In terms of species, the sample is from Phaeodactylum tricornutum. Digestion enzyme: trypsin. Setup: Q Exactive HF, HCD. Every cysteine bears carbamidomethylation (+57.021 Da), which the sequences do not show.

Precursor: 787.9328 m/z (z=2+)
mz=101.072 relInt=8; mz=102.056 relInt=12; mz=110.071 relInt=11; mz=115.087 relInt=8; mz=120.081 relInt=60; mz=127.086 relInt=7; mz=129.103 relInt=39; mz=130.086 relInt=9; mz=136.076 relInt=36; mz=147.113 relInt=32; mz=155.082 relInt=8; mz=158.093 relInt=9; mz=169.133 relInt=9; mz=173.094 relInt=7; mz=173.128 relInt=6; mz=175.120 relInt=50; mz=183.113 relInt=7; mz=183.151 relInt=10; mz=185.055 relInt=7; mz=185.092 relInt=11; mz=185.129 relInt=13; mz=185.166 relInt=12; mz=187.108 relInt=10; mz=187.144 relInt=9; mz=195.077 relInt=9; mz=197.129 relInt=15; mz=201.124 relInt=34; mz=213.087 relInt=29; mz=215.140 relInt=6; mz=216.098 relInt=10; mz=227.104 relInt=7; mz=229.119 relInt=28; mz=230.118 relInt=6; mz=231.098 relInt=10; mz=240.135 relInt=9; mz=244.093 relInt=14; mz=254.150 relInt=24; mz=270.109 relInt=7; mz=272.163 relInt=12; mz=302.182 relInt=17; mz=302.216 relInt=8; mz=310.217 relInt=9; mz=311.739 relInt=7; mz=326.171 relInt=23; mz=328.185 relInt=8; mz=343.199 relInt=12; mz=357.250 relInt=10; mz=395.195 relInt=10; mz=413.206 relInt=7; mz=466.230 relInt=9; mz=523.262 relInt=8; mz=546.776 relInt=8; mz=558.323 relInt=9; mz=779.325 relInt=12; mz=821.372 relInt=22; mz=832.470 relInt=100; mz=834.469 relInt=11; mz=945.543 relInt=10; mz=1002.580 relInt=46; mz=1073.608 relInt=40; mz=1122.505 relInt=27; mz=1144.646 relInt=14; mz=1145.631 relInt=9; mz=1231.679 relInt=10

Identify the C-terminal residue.
The residue is arginine (R).

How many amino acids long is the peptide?
Residues: 15.

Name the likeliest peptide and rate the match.
ETLSAAGLPLVANYR, 0.99

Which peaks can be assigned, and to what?
102.056 = a1, 136.076 = imm. Y, 158.093 = y1-NH3, 175.120 = y1, 213.087 = b2-H2O, 231.098 = b2, 254.150 = internal LSA-H2O, 272.163 = internal LSA, 326.171 = b3-H2O, 343.199 = internal LSAA, 413.206 = b4-H2O, 523.262 = y4, 832.470 = y7, 945.543 = y8, 1002.580 = y9, 1073.608 = y10, 1144.646 = y11, 1231.679 = y12

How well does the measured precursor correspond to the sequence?
Taking 787.9305 as the calculated m/z, the error equals +2.9 ppm.

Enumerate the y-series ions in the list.
y1, y4, y7, y8, y9, y10, y11 and y12.

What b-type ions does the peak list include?
b2.